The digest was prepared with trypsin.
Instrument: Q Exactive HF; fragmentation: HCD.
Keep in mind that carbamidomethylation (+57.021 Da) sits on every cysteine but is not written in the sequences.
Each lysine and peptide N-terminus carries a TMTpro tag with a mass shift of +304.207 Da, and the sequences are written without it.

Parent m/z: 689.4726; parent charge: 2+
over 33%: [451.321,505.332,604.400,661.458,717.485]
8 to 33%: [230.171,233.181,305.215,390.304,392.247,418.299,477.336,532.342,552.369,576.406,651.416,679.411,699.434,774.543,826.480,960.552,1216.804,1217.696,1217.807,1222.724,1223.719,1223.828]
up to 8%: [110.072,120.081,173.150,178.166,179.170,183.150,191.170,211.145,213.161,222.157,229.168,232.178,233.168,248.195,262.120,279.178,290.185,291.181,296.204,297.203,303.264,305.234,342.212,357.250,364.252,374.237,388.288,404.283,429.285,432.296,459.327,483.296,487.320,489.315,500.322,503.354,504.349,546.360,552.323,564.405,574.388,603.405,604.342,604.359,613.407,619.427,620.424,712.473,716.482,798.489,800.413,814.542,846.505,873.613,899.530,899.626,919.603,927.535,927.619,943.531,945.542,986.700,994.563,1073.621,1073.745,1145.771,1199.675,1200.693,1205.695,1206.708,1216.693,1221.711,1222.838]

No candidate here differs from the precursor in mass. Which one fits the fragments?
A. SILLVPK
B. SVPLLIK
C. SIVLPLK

C; SIVLPLK.

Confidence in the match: confident
Assignments:
* 183.15 = int. LP-CO
* 211.15 = int. LP
* 213.16 = int. IV
* 305.22 = intact tag
* 364.25 = a1
* 392.25 = b1
* 451.32 = y1
* 477.34 = a2
* 487.32 = b2-H2O
* 505.33 = b2
* 564.41 = y2
* 576.41 = a3
* 604.40 = b3
* 661.46 = y3
* 717.49 = b4
* 774.54 = y4
* 814.54 = b5
* 873.61 = y5
* 899.63 = a6
* 927.62 = b6
* 986.70 = y6